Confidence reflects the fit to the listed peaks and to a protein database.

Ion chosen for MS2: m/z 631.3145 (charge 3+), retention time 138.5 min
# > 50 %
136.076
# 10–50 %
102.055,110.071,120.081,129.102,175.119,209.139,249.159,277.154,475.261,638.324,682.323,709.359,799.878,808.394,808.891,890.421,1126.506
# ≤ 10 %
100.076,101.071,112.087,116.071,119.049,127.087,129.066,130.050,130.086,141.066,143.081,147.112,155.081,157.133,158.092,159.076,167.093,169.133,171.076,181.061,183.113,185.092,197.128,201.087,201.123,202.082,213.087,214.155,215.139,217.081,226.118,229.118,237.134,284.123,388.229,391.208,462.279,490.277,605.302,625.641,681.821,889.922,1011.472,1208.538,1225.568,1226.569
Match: LYGPVHVDTSNAYSNVR 99%
Mods: none; Intensity explained: 71%; Organism: Brugia malayi; Order taken from the database: G3-V5, T9-N11, N15-V16
Interpreted peaks: {"175.12": "y1", "388.23": "y3", "475.26": "y4", "638.32": "y5", "709.36": "y6", "1011.47": "y9", "1126.51": "y10", "1225.57": "y11", "681.82": "y12++", "808.39": "y15++", "889.92": "y16++", "277.15": "b2", "158.09": "y1-NH3", "1208.54": "y11-NH3", "799.88": "y15-NH3++", "249.16": "a2", "625.64": "prec-NH3+++", "127.09": "internal GP-CO", "155.08": "internal GP", "169.13": "internal PV-CO", "197.13": "internal PV", "202.08": "internal SN", "209.14": "internal VH-CO", "217.08": "internal DT", "237.13": "internal VH", "391.21": "internal GPVH", "110.07": "H immonium", "112.09": "R-NH3 immonium", "136.08": "Y immonium", "808.89": "y15++ isotope", "890.42": "y16++ isotope", "1226.57": "y11 isotope"}

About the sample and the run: Biological source: Brugia malayi. Worm lysis in SDS/DTT, FASP trypsin digestion, optional Fbs1-GYR N-glycopeptide enrichment, PNGase F deglycosylation in 18O water; nanoLC C18 (Aurora 25 cm) 180 min gradient, Q Exactive, top-10 stepped-energy HCD, technical triplicates. Sample details: material: whole worms; time: adult male; treatment: PNGase F deglycosylation in 18O water; extract: total tryptic peptides (no enrichment). Proteolysis: trypsin. Recorded on Q Exactive.